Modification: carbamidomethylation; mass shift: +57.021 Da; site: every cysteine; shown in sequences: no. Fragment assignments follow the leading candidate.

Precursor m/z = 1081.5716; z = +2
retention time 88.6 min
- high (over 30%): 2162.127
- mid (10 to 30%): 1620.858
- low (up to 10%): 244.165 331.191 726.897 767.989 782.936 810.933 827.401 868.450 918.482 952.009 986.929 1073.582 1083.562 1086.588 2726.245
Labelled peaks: y2+ 244.165; y15+ 1620.858; y15++ 810.933; y16++ 868.450; p+ 2162.127
Rank 1: DVIVDGVELHLVEDALNSPK, uncertain, 60%; or something unlisted, uncertain, 40%

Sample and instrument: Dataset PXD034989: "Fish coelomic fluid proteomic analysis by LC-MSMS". Protease: trypsin. Source instrument: timsTOF Pro.